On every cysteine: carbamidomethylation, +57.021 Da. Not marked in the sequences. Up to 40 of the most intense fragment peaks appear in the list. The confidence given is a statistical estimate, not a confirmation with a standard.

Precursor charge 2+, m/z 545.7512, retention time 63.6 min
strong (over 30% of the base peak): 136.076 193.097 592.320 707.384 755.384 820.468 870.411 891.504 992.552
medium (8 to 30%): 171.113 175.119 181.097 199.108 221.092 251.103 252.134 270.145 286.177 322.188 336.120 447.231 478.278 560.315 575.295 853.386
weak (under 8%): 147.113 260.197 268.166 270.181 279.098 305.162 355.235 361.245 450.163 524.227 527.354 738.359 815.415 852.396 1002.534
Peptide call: GYDYNGVFR (confidence 99%)
PTMs: none
Chemical formula: C50H67N13O15
Intensity explained: 54%
Assignments:
m/z 136.076: immonium Y
m/z 175.119: y1
m/z 193.097: a2
m/z 221.092: b2
m/z 251.103: internal-YD-CO
m/z 279.098: internal-YD
m/z 305.162: y2-NH3
m/z 322.188: y2
m/z 336.120: b3
m/z 450.163: internal-DYNG
m/z 478.278: y4
m/z 575.295: y5-NH3
m/z 592.320: y5
m/z 738.359: y6-NH3
m/z 755.384: y6
m/z 852.396: y7-H2O
m/z 853.386: y7-NH3
m/z 870.411: y7

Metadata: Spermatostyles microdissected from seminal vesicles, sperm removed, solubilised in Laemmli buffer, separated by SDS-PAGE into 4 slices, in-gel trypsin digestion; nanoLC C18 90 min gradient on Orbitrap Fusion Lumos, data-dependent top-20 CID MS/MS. Recorded for this sample: organism: Cuerna striata; material: spermatostyles (pooled from several males); extract: SDS-PAGE gel slice, in-gel tryptic digest; fraction: gel slice 2. Digested with trypsin. MS/MS acquired on Orbitrap Fusion Lumos.